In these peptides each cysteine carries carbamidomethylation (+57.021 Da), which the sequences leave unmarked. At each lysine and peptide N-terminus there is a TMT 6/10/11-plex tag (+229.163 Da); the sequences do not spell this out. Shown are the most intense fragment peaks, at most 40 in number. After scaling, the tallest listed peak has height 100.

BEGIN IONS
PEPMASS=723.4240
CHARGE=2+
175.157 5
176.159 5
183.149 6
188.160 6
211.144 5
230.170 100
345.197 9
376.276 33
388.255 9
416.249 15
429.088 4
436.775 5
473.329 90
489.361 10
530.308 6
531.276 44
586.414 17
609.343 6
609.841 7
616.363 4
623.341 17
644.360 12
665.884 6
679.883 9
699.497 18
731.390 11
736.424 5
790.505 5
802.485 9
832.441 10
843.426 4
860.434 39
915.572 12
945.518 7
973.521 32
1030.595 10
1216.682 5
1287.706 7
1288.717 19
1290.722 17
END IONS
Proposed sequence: WDLSELPK
How sure: confident
Other candidates: -
Molecular formula: C62[13C]8H110N12[15N]2O18
Calculated mass: 1444.8332 Da
Explained intensity: 73%
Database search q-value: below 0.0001
Protein match: RNA helicase (Ddx17, A6HSS3)
Position in protein: 43-50
Precursor neutral mass: 1444.833 Da
Residues whose order the peaks leave open: none
Labelled peaks:
230.170 tag ion
473.329 y2
531.276 b2
860.434 b5
376.276 y1
973.521 b6
586.414 y3
416.249 b1
644.360 b3
915.572 y6
731.390 b4
1030.595 y7
832.441 a5
388.255 a1
802.485 y5
945.518 a6
183.149 int. LP-CO
211.144 int. LP
616.363 a3

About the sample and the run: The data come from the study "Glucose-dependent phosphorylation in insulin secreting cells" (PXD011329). Taxonomy: Rattus norvegicus. Conditions of this sample: strain: INS-1E; material: cell lysate; medium: Krebs-Ringer bicarbonate HEPES buffer; multiplexed conditions: high glucose 16.7 mM and low glucose 2.5 mM at 5, 30 and 60 min. The enzyme used for digestion was trypsin. Analysis was carried out on LTQ Orbitrap Elite.